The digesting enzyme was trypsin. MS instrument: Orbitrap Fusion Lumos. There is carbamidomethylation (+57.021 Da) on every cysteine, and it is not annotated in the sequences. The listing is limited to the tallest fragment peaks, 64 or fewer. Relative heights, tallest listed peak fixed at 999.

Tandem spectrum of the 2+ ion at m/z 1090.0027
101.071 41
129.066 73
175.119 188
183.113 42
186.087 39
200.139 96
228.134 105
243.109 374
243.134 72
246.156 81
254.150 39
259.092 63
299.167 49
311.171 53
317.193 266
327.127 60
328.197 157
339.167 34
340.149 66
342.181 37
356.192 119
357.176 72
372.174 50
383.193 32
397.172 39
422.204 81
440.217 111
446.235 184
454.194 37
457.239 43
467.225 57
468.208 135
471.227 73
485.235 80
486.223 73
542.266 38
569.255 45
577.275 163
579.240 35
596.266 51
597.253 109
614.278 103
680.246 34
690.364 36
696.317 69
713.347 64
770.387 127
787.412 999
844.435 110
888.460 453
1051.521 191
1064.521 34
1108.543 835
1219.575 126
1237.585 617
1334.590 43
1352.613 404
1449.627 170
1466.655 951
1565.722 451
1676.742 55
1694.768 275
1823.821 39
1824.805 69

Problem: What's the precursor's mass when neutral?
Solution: It comes to 2177.991 Da, via (m/z − 1.00728) × 2.

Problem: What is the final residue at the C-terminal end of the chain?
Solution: The residue is arginine (R).

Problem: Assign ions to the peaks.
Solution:
175.119,y1 +R
246.156,y2 +A
317.193,y3 +A
446.235,y4 +E
577.275,y5 +M
690.364,y6 +L
787.412,y7 +P
888.460,y8 +T
1051.521,y9 +Y
1108.543,y10 +G
1237.585,y11 +E
1352.613,y12 +D
1466.655,y13 +N
1565.722,y14 +V
1694.768,y15 +E
1823.821,y16 +E
129.066,b2 +GA
243.109,b3 +N
356.192,b4 +L
485.235,b5 +E
614.278,b6 +E
713.347,b7 +V
770.387,y7-17
1219.575,y11-18
1449.627,y13-17
1676.742,y15-18
339.167,b4-17
467.225,b5-18
468.208,b5-17
596.266,b6-18
597.253,b6-17
696.317,b7-17
101.071,a2
328.197,a4
457.239,a5
186.087,internal-AN
200.139,internal-NL-28
228.134,internal-NL
243.134,internal-LE
259.092,internal-EE
357.176,internal-NLE
372.174,internal-LEE
471.227,internal-PLME
542.266,internal-PLMEA

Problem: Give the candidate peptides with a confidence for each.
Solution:
1. GANLEEVNDEGYTPLMEAAR (0.99)

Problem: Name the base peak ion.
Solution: m/z 787.412 is assigned as y7, that is, the last 7 residues (PLMEAAR), charge 1+.

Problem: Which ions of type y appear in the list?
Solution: y1, y2, y3, y4, y5, y6, y7, y8, y9, y10, y11, y12, y13, y14, y15 and y16.